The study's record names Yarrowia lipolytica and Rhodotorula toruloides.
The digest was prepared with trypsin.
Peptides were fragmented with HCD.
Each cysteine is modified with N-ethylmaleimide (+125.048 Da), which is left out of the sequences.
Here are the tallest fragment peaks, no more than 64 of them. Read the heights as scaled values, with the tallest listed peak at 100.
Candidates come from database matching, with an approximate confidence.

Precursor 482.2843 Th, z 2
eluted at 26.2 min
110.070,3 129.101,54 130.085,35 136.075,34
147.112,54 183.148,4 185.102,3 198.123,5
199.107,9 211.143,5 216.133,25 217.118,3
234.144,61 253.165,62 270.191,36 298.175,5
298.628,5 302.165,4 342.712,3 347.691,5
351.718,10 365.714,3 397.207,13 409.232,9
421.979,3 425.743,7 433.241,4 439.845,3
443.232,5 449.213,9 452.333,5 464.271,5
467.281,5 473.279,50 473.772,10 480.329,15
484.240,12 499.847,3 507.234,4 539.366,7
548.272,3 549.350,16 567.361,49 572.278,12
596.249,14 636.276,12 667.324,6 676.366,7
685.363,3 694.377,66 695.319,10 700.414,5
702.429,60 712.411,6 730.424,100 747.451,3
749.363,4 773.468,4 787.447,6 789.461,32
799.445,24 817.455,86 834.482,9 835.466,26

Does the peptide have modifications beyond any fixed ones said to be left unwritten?
Nope.

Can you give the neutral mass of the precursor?
Evaluating 2 × (m/z − 1.00728) gives 962.554 Da.

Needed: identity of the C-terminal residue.
K, that is, lysine.

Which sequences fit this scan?
LRPLSYSK
Estimated confidence: 99%
Could also be: nothing close

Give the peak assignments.
- 730.424: b(6)+
- 817.455: b(7)+
- 694.377: y(6)+
- 253.165: b(2)-NH3+
- 234.144: y(2)+
- 702.429: a(6)+
- 129.101: y(1)-H2O+
- 147.112: y(1)+
- 473.279: precursor-H2O++
- 567.361: b(5)+
- 270.191: b(2)+
- 130.085: y(1)-NH3+
- 136.075: immonium Y
- 789.461: a(7)+
- 216.133: y(2)-H2O+
- 799.445: b(7)-H2O+
- 549.350: b(5)-H2O+
- 480.329: b(4)+
- 397.207: y(3)+
- 484.240: y(4)+
- 473.772: precursor-NH3++
- 409.232: b(7)++
- 676.366: y(6)-H2O+
- 539.366: a(5)+
- 425.743: y(7)++
- 712.411: b(6)-H2O+
- 211.143: PL internal
- 452.333: a(4)+
- 298.175: PLS internal
- 347.691: y(6)++
- 183.148: PL-CO internal
- 548.272: PLSYS internal
- 365.714: b(6)++
- 217.118: y(2)-NH3+